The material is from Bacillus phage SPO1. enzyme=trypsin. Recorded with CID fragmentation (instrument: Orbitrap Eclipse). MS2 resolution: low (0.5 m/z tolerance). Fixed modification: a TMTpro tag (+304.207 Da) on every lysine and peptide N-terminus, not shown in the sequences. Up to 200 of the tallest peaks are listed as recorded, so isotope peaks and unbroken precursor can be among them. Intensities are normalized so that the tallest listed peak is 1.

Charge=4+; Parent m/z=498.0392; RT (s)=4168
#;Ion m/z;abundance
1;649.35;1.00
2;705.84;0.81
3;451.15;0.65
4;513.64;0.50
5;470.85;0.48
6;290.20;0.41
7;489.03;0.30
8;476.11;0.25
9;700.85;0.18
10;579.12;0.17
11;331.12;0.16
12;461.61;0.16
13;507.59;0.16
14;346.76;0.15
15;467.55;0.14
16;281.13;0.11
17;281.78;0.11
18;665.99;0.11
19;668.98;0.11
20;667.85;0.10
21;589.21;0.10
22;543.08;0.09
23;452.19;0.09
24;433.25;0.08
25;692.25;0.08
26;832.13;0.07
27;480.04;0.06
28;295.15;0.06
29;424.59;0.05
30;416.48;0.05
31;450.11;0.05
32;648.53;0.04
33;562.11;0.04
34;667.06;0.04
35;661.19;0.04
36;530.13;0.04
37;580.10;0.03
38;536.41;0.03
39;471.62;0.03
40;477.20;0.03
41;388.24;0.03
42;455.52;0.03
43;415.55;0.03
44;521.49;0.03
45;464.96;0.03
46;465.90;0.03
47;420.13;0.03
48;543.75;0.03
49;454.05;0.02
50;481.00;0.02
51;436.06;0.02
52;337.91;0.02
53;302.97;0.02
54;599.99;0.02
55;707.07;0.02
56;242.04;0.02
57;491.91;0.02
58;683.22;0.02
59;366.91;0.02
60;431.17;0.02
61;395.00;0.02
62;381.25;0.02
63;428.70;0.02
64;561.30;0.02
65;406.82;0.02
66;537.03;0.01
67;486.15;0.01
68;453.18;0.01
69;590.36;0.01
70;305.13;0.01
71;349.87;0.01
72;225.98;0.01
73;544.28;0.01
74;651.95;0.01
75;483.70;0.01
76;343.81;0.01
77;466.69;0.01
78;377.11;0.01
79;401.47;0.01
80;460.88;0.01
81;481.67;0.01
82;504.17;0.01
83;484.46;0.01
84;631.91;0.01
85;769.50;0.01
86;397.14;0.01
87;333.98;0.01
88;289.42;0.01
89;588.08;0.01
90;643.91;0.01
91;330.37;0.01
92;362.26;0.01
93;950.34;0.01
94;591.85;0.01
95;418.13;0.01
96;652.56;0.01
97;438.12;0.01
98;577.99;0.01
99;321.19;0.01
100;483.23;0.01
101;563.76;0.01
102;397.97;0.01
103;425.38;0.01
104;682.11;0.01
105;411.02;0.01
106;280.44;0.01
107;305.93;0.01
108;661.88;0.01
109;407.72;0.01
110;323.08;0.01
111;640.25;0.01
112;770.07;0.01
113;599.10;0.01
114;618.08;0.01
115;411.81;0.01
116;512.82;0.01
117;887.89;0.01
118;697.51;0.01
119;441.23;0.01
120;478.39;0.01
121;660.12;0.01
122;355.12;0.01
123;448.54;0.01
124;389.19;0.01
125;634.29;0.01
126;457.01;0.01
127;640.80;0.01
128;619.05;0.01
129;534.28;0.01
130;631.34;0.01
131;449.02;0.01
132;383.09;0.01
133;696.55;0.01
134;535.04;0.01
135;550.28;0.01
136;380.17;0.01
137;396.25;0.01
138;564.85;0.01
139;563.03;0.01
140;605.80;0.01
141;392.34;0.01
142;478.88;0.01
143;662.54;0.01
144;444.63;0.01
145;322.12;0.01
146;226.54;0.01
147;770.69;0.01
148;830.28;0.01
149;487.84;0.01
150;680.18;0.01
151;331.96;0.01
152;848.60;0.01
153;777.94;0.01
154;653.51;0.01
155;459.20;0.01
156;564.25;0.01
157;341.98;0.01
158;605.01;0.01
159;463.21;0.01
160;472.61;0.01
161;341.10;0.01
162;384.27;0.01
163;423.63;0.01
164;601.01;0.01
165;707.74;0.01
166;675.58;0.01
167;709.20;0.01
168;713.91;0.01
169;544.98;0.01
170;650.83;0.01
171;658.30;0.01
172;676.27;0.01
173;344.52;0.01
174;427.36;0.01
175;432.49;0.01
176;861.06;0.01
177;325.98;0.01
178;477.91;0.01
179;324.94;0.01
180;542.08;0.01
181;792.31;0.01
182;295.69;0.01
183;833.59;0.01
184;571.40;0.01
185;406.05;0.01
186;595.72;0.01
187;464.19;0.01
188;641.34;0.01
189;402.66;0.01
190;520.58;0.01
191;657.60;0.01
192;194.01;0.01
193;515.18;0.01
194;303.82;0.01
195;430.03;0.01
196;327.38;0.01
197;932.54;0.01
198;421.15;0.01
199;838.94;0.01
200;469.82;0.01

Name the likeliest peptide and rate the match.
1. GNLPNREPDIQK, probability 0.99

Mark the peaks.
290.20 y2^2, 346.76 y3^2, 433.25 y1-18, 451.15 y1, 452.19 y1 M+1, 467.55 y9^3, 476.11 b2, 477.20 b2 M+1, 543.08 b7^2, 579.12 y2, 580.10 y2 M+1, 589.21 b3, 590.36 b3 M+1, 649.35 b9^2, 700.85 y9^2, 705.84 b10^2

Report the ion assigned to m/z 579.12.
It is y2 at m/z 579.12: the last 2 residues (QK), charge 1+.